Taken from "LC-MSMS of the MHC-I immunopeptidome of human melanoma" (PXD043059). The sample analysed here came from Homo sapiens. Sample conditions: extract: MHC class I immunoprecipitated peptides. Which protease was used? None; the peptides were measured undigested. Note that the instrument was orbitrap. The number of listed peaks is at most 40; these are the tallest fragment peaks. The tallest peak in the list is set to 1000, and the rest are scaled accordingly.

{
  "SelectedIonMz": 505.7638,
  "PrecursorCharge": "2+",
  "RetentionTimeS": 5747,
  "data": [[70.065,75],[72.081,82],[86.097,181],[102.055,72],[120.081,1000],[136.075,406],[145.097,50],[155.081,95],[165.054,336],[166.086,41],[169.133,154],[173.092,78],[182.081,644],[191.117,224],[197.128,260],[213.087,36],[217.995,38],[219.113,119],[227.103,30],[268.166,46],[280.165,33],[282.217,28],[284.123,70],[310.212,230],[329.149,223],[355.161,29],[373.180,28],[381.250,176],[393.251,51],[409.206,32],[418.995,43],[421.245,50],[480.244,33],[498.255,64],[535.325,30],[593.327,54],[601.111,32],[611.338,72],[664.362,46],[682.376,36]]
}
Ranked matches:
  ATEPVIAFY	very high
Explained intensity: 84%; Cleavages seen: 5 of 8; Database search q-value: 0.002; Taxon: Homo sapiens; Measured neutral mass: 1009.513 Da; Residues the ladder does not order: A1-T2, E3-V5
Fragment ions: y1 182.081, y2 329.149, b2 173.092, b5 498.255, b6 611.338, b7 682.376, b2-H2O 155.081, b3-H2O 284.123, b5-H2O 480.244, b6-H2O 593.327, b7-H2O 664.362, a2 145.097, PV-CO internal 169.133, AF-CO internal 191.117, PV internal 197.128, AF internal 219.113, EP internal 227.103, PVI internal 310.212, PVIA internal 381.250, immonium P 70.065, immonium V 72.081, immonium L/I 86.097, immonium E 102.055, immonium F 120.081, immonium Y 136.075